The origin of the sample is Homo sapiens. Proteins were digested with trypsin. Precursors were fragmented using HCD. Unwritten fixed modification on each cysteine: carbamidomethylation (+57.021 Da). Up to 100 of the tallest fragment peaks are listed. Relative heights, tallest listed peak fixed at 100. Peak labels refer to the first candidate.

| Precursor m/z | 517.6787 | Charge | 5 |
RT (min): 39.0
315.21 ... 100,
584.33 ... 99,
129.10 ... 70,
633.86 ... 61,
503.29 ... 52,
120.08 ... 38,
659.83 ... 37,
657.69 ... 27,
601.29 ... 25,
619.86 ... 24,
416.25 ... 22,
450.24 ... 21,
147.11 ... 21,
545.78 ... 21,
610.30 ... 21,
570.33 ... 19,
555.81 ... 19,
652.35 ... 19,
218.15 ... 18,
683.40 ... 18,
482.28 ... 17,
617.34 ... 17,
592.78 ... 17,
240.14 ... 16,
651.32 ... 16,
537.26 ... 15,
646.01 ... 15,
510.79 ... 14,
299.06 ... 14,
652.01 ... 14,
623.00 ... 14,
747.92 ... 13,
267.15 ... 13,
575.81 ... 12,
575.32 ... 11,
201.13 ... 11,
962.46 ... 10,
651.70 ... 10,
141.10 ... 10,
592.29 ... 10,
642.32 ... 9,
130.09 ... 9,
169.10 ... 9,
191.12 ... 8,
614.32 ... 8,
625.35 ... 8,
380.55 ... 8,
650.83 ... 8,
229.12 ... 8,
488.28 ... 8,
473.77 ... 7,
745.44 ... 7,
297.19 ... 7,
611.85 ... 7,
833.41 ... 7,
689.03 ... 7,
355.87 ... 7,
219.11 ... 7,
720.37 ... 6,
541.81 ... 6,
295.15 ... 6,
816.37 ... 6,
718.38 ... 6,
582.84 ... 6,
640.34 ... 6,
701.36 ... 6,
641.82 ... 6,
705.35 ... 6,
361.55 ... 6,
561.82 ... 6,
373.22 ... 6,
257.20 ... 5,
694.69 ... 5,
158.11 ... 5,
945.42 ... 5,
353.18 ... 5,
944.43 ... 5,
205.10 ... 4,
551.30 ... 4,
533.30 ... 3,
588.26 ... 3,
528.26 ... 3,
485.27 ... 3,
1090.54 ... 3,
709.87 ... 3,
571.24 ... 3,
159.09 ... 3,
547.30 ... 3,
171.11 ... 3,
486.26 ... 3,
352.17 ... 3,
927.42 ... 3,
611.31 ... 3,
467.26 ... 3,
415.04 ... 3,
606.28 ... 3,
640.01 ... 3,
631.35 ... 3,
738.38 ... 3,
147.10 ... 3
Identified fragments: 147.11 [y1], 218.15 [y2], 315.21 [y3], 158.11 [y3²⁺], 416.25 [y4], 503.29 [y5], 631.35 [y6], 718.38 [y7], 833.41 [y8], 962.46 [y9], 1090.54 [y10], 545.78 [y10²⁺], 610.30 [y11²⁺], 659.83 [y12²⁺], 257.20 [b2], 129.10 [b2²⁺], 617.34 [b5], 745.44 [b6], 373.22 [b6²⁺], 482.28 [b8²⁺], 555.81 [b9²⁺], 584.33 [b10²⁺], 633.86 [b11²⁺], 683.40 [b12²⁺], 747.92 [b13²⁺], 623.00 [b16³⁺], 652.01 [b17³⁺], 130.09 [y1-NH3], 201.13 [y2-NH3], 297.19 [y3-H2O], 485.27 [y5-H2O], 486.26 [y5-NH3], 614.32 [y6-NH3], 701.36 [y7-NH3], 944.43 [y9-H2O], 945.42 [y9-NH3], 537.26 [y10-NH3²⁺], 601.29 [y11-H2O²⁺], 650.83 [y12-H2O²⁺], 651.32 [y12-NH3²⁺], 473.77 [b8-NH3²⁺], 547.30 [b9-NH3²⁺], 575.32 [b10-H2O²⁺], 575.81 [b10-NH3²⁺], 625.35 [b11-NH3²⁺], 141.10 [internal PA-CO], 169.10 [internal PA], 191.12 [internal AF-CO], 205.10 [internal FG], 219.11 [internal AF], 229.12 [internal VE], 267.15 [internal FF-CO], 295.15 [internal FF], 352.17 [internal FFG], 120.08 [Imm-F], 159.09 [Imm-W]
Interpretation: KKSSWKAFFGVVEKEDSQSTPAK [confident, 99%]
Elemental formula: C117H182N30O36
Monoisotopic mass: 2583.3333 Da
Matched intensity: 72%
Backbone bonds with an ion: 18 of 22
Source protein: Apoptosis facilitator Bcl-2-like protein 14 (BCL2L14, Q9BZR8)
Position in protein: 89-111